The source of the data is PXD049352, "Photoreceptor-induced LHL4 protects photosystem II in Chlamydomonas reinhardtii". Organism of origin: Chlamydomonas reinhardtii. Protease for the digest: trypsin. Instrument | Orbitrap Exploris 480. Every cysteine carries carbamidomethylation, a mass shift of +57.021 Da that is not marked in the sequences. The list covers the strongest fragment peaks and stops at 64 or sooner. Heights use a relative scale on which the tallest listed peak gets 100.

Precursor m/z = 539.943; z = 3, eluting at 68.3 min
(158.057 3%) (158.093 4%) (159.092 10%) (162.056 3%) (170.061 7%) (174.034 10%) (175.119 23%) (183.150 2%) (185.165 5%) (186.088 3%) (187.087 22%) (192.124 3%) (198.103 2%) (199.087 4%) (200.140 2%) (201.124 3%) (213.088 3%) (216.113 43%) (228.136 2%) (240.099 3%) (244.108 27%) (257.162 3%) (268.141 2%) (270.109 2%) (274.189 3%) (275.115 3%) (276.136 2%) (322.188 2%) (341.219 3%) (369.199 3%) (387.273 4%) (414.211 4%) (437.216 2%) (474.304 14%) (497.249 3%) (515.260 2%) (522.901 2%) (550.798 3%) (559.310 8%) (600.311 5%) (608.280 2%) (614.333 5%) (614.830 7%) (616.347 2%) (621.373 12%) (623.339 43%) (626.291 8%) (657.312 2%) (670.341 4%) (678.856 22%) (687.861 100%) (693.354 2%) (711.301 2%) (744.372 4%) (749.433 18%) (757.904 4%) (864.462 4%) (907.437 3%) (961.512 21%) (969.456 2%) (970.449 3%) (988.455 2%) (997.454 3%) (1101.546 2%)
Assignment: GWEQRPDGAFSLVR (confidence 99%)
Mods: none
Calculated mass: 1616.8059 Da
Share of listed intensity explained: 75%
Bond coverage: 11 of 13
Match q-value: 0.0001
Protein's organism: Chlamydomonas reinhardtii
Measured neutral mass: 1616.807 Da
Residues the ladder does not order: G1-W2, G8-A9
Matched peaks: 158.09 = y1-NH3 | 159.09 = imm W | 175.12 = y1 | 201.12 = int(SL) | 213.09 = int(PD) | 216.11 = a2 | 244.11 = b2 | 257.16 = y2-NH3 | 270.11 = int(PDG) | 274.19 = y2 | 276.14 = int(GAF) | 387.27 = y3 | 414.21 = int(EQR) | 474.30 = y4 | 497.25 = int(QRPD) | 550.80 = y10-NH3(2+) | 559.31 = y10(2+) | 614.33 = y11-H2O(2+) | 614.83 = y11-NH3(2+) | 621.37 = y5 | 623.34 = y11(2+) | 657.31 = b5 | 678.86 = y12-H2O(2+) | 687.86 = y12(2+) | 749.43 = y7 | 864.46 = y8 | 961.51 = y9 | 969.46 = a9 | 997.45 = b9